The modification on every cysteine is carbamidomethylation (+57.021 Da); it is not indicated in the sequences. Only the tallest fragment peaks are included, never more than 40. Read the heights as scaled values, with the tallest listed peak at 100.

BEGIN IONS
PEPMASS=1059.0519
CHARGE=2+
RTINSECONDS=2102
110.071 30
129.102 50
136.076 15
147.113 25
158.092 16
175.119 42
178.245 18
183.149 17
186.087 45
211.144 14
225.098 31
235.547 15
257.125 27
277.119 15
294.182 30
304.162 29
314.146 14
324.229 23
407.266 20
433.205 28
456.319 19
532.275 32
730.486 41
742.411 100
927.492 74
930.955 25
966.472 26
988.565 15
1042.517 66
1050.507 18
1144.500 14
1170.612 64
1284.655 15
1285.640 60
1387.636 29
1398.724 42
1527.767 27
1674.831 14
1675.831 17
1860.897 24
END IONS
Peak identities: 147.113 is y(1), 294.182 is y(2), 407.266 is y(3), 730.486 is y(6), 225.098 is b(2), 1144.500 is b(10), 1387.636 is b(12), 129.102 is y(1)-H2O, 110.071 is H immonium, 136.076 is Y immonium
Interpretation: HSVQNASYEQKDPLLIFK - 90%
Mods: none
Formula: C96H149N25O29
Mass error: -2.9 ppm
Protein match: Protein translocase subunit SecA (secA, A0A0T7APW0)
Position in protein: 992-1009
Observed mass: 2116.089 Da
Order not shown by the fragments: H1-S2, V3-Q10, K11-D12, P13-L15
Further peaks fit a co-eluting peptide: NAAGEFELDKNGQPIVEER, 2+, precursor 1058.52. Ions: 175.119 is y(1), 186.087 is b(2), 257.125 is b(3), 304.162 is y(2), 314.146 is b(4), 433.205 is y(3), 532.275 is y(4), 742.411 is y(6), 927.492 is y(8), 1284.655 is y(11)

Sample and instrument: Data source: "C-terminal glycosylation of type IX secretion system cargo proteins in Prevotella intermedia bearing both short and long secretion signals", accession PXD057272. The specimen is from Prevotella intermedia ATCC 25611 = DSM 20706. Conditions of this sample: strain: ATCC 25611; medium: brain-heart infusion and tryptic soy broth with hemin, vitamin K and cysteine; time: 24 h growth. enzyme=trypsin. Which instrument? Orbitrap Fusion Lumos.